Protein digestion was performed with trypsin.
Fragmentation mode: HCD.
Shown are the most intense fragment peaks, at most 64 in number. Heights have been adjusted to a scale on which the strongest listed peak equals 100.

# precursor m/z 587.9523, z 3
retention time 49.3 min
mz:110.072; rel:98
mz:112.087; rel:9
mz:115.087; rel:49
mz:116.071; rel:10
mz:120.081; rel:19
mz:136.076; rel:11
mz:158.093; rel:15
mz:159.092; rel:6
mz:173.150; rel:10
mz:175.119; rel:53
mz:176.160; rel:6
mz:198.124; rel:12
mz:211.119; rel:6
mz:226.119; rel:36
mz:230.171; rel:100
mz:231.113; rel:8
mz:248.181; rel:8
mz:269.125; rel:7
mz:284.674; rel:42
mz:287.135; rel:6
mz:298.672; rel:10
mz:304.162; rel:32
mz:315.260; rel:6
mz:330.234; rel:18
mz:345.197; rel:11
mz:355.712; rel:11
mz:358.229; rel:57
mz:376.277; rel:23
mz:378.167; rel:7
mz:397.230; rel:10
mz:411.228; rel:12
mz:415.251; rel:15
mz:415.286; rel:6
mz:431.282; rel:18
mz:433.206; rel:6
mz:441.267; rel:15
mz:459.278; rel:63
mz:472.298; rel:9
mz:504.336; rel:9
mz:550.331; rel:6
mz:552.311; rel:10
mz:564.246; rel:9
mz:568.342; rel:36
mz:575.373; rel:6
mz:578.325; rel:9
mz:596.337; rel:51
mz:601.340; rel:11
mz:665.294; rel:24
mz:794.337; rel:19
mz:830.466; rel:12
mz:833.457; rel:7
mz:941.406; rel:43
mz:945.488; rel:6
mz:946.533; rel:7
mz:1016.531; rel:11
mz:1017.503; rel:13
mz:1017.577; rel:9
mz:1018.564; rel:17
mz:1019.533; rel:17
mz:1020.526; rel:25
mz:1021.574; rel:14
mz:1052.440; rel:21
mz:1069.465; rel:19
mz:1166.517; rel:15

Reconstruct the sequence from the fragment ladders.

The 3+ precursor ion, m/z 587.9523, has neutral mass 1760.835 Da.

y ions read from the C-terminal end; the starting point is water plus a proton (19.018):
y1 175.119: +156.101 = R
y2 304.162: +129.043 = E
y3 433.206: +129.044 = E
y4 564.246: +131.040 = M
y5 665.294: +101.048 = T
y6 794.337: +129.043 = E
y7 941.406: +147.069 = F
y8 1069.465: +128.059 = Q
y9 1166.517: +97.052 = P
MH+ minus the last y ion: 595.33 = a gap, left open

b ladder, read from the N-terminal end, beginning with a proton (1.007):
b1 358.229: +357.222 = Q with the terminal +229.16
b2 459.278: +101.049 = T
b3 596.337: +137.059 = H

The matched peptide reads [+229.1629]-QTHPQFETMEER and has a calculated mass of 1760.835 Da.

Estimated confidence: very high
What each peak is: 110.07 -> immonium H | 112.09 -> immonium R-17 | 120.08 -> immonium F | 158.09 -> y1-17 | 175.12 -> y1 | 198.12 -> int(PQ-28) | 226.12 -> int(PQ) | 230.17 -> intact tag | 287.14 -> y2-17 | 298.67 -> b3(2+) | 304.16 -> y2 | 330.23 -> a1 | 358.23 -> b1 | 378.17 -> int(FET) | 411.23 -> b5(2+) | 431.28 -> a2 | 433.21 -> y3 | 441.27 -> b2-18 | 459.28 -> b2 | 564.25 -> y4 | 568.34 -> a3 | 578.33 -> b3-18 | 596.34 -> b3 | 665.29 -> y5 | 794.34 -> y6 | 941.41 -> y7 | 1052.44 -> y8-17 | 1069.47 -> y8 | 1166.52 -> y9